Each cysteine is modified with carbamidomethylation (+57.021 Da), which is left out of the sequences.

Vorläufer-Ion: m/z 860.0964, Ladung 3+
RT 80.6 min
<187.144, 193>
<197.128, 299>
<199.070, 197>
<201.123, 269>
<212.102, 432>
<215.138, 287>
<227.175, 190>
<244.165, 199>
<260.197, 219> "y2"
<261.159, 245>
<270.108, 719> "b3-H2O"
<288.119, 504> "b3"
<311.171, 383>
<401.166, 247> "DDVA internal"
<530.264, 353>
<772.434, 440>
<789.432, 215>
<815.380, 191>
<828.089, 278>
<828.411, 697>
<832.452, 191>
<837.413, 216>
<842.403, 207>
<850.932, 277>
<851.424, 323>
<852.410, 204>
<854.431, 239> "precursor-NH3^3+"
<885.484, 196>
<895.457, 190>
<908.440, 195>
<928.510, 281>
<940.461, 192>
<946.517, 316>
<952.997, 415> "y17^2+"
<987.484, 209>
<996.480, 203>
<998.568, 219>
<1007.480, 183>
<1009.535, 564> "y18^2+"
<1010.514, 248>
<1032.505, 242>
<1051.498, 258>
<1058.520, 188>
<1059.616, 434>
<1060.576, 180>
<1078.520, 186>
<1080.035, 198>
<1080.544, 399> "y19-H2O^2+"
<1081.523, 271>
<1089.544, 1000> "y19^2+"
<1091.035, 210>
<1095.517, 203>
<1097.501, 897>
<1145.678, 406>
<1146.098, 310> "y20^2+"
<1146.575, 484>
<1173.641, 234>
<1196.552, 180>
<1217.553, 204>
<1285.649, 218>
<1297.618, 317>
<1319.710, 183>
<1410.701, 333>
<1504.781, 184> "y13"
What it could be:
1) ASEICLDDVATTEKELDTVEVLK, fairly confident, 90%
Elemental formula: C109H184N26O43S; Bond coverage: 6 of 22; Organism: Mus musculus; Precursor neutral mass: 2577.267 Da; Order not fixed by the main ion series: A1-E3, D7-A10, T11-V21, L22-K23

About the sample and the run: The sample originates from Mus musculus. The study asks whether glycolipid- and galectin-driven (GL-Lect) endocytosis operates in mouse intestinal enterocytes. Galectins in jejunum enterocyte lysates were enriched with lactose beads and identified by MS. His-tagged galectin-3 bound to jejunum (versus PBS alone) was pulled down with Ni-NTA to identify its binding partners. Sample conditions: strain: C57BL/6; material: jejunum enterocytes. The protease here was trypsin. The peptide ions were fragmented by HCD.